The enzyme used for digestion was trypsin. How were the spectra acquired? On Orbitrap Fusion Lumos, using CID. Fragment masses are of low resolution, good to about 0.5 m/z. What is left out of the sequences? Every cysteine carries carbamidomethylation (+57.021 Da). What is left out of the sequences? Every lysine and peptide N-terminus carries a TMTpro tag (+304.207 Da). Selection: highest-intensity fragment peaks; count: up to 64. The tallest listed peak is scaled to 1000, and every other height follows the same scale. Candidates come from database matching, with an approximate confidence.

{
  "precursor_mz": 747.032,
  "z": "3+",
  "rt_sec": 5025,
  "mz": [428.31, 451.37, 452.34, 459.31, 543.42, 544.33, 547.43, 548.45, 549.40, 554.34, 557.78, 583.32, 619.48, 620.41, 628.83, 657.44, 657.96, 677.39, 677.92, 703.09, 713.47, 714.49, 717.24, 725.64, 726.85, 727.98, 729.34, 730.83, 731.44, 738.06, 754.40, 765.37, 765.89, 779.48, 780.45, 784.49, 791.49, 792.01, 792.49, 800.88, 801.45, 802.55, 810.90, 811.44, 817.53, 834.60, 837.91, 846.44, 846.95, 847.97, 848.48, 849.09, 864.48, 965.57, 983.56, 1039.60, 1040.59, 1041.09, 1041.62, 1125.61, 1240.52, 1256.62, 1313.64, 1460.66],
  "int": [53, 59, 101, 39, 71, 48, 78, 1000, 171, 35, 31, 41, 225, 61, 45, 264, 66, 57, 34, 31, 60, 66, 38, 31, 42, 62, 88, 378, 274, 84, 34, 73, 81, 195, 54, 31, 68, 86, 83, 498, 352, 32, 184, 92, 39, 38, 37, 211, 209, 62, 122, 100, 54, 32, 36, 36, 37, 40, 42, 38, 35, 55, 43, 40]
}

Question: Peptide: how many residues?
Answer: The peptide has 14 residues.

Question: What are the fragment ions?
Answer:
y1: 451.37
b1: 452.34
y2: 548.45
b7-H2O²⁺: 554.34
y7²⁺: 557.78
y3: 619.48
y3 iso1: 620.41
b9²⁺: 657.44
b10²⁺: 730.83
y4: 779.48
y4 iso1: 780.45
b11²⁺: 810.90
b5: 864.48
y6: 983.56
b7: 1125.61
b8: 1256.62
b9: 1313.64
b10: 1460.66

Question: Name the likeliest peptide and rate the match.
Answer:
1. FPDEATCMGFCAPK (99%)

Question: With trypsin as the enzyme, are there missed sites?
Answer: The peptide contains none.

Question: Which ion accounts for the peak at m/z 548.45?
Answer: The ion observed at m/z 548.45 is y2. It represents the last 2 residues (PK), charge 1+.

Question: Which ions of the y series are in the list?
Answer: y1, y2, y3, y4, y6 and y7.